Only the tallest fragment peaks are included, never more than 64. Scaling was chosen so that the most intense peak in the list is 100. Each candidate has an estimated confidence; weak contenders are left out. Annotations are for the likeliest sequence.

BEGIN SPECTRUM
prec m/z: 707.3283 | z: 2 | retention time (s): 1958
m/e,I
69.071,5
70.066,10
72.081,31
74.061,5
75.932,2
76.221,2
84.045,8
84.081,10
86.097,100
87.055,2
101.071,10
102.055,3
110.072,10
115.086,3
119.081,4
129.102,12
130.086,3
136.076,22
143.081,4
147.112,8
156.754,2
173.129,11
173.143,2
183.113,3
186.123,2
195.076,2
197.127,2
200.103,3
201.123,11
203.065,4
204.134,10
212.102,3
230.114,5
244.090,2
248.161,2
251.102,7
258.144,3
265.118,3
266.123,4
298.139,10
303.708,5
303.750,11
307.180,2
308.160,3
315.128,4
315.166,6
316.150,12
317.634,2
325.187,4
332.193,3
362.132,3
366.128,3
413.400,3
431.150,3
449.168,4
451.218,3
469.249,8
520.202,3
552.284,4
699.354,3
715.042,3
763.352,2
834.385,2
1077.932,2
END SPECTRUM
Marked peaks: y1 147.112; y2 204.134; y3 332.193; y4 469.249; y6 763.352; y7 834.385; b2 201.123; b3 316.150; y1-H2O 129.102; y1-NH3 130.086; y2-H2O 186.123; y3-NH3 315.166; y5-CH4SO 552.284; y6-CH4SO 699.354; b2-H2O 183.113; b3-H2O 298.139; a2 173.129; int SD 203.065; int YT 265.118; int HQ 266.123; int SDY 366.128; immonium T 74.061; immonium Q-NH3 84.045; immonium K-NH3 84.081; immonium L/I 86.097; immonium Q 101.071; immonium H 110.072; immonium Y 136.076
Peptide call: ISDYTAFM[Oxidation]HQGK, probability 99%
PTMs: oxidation on M8; Chemical formula: C62H92N16O20S; Mass error: +1.8 ppm; Intensity explained: 65%; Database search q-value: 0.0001; Source protein: ATPase component (PstB) (FTRO_0013610, A0A3F3GZ30); Protein positions: 241-252; Protein's organism: Fructobacillus tropaeoli; Stretches of unproven order: I1-S2, Y4-T5, F7-M8

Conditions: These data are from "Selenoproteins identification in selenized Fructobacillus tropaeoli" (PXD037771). The sample was taken from Fructobacillus tropaeoli. Experimental condition: strain: CRL 2034; material: cell-free extract; medium: MRSf; time: 24 h growth; extract: size-exclusion chromatography selenium peak fraction, trypsin digest. The protein sample was treated with trypsin for digestion. Tandem mass spectra were obtained on Q Exactive HF by means of HCD fragmentation.